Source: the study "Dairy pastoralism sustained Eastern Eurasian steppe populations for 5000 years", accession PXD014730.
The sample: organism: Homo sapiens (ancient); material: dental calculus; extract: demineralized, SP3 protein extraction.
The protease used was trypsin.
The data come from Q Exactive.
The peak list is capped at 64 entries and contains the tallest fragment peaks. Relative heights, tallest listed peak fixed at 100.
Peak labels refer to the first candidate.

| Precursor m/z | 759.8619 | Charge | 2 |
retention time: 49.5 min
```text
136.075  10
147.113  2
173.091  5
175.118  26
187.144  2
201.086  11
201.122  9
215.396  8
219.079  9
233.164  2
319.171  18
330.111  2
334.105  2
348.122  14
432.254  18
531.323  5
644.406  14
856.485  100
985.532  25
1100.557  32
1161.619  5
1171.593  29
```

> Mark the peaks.
175.118 is y(1) +R, 319.171 is y(3) +GS, 432.254 is y(4) +I, 531.323 is y(5) +V, 644.406 is y(6) +L, 856.485 is y(8) +PD, 985.532 is y(9) +E, 1100.557 is y(10) +D, 1171.593 is y(11) +A, 201.086 is b(2) +AE, 348.122 is b(3) +M(ox), 330.111 is b(3)-H2O, 173.091 is a(2), 219.079 is internal M(ox)A, 334.105 is internal M(ox)AD

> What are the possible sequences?
AEM(ox)ADEPDLVIGSR (99%)